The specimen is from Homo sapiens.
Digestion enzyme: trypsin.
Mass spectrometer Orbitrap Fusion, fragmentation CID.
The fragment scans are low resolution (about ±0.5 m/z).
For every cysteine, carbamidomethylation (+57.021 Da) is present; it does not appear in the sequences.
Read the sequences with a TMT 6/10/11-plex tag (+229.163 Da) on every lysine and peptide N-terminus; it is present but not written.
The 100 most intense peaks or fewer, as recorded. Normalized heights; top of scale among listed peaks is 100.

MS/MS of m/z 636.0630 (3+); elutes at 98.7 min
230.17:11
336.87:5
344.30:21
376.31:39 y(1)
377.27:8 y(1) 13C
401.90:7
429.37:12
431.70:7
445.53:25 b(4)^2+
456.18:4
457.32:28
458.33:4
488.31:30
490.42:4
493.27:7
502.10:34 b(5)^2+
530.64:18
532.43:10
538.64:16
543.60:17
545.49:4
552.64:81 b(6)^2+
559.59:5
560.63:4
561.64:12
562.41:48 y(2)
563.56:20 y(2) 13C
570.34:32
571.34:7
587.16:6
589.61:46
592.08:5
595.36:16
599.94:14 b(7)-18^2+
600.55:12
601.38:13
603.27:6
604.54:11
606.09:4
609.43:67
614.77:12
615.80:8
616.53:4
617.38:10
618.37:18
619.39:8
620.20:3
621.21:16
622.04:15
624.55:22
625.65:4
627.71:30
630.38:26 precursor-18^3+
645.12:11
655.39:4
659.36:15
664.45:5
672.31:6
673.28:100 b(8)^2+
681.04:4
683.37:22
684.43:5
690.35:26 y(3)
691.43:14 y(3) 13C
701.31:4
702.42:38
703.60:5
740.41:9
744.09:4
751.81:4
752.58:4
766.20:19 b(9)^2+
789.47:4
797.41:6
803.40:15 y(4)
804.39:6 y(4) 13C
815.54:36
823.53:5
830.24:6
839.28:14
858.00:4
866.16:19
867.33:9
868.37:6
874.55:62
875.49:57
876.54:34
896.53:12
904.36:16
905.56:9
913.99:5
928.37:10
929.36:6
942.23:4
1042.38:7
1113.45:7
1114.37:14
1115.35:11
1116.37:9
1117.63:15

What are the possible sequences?
TKNSLTLQWK (99%)

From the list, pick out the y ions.
y1, y2, y3 and y4.